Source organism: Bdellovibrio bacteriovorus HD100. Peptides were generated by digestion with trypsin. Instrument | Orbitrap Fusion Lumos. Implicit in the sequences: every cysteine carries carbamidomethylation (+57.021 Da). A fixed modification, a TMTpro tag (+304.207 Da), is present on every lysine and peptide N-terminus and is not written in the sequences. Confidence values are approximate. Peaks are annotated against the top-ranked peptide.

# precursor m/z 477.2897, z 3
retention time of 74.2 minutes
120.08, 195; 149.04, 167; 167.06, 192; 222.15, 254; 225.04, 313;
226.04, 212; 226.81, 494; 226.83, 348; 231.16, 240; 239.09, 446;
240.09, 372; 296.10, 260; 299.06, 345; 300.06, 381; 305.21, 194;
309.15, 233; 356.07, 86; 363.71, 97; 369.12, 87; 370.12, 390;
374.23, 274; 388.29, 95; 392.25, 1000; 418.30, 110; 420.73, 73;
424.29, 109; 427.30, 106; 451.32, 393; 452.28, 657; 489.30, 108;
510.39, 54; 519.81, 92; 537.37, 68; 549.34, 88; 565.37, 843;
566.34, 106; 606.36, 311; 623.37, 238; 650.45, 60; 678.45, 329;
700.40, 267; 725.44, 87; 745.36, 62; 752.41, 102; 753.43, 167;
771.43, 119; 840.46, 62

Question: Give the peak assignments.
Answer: 451.32 = y1; 566.34 = y2; 623.37 = y3; 752.41 = y4; 452.28 = b1; 565.37 = b2; 678.45 = b3; 424.29 = a1; 537.37 = a2; 650.45 = a3; 120.08 = imm F; 305.21 = cleaved tag

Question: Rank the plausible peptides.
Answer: FLLEGDK, 0.99